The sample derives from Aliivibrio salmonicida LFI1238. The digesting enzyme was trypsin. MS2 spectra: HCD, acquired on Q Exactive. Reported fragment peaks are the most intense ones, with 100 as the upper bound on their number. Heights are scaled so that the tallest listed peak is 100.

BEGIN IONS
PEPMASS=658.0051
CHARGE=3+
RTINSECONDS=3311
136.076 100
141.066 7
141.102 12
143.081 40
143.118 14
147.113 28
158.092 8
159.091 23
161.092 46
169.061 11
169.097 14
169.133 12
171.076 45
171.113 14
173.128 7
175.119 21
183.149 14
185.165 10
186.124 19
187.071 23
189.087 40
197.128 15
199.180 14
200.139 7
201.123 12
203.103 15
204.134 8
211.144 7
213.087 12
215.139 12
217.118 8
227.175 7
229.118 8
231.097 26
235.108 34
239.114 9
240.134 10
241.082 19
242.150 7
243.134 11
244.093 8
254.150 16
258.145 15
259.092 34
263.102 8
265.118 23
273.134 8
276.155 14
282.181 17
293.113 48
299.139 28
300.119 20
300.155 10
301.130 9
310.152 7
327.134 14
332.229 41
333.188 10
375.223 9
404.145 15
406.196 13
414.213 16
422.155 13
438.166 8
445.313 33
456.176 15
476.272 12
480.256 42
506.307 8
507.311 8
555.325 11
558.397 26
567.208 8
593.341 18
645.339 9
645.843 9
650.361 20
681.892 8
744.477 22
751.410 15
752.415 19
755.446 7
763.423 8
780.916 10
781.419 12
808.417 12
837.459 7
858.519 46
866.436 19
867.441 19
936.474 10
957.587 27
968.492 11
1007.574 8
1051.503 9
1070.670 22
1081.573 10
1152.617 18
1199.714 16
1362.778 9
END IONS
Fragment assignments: 204.134 is y1; 332.229 is y2; 445.313 is y3; 558.397 is y4; 744.477 is y5; 858.519 is y6; 957.587 is y7; 1070.670 is y8; 1199.714 is y9; 1362.778 is y10; 681.892 is y10^2+; 763.423 is y11^2+; 189.087 is b2; 186.124 is y1-H2O; 171.076 is b2-H2O; 300.119 is b3-H2O; 161.092 is a2; 404.145 is EEY-H2O internal; 406.196 is YEL internal; 414.213 is NWL internal; 422.155 is EEY internal; 438.166 is EYY-H2O internal; 456.176 is EYY internal; 136.076 is immonium Y; 159.091 is immonium W
Call: STEEYYELVNWLLKK(cam)
Est. probability: 0.40
Alternative assignments: STEEYYELVNWLLK(cam)K, 0.35
These differ only in where the modification sits.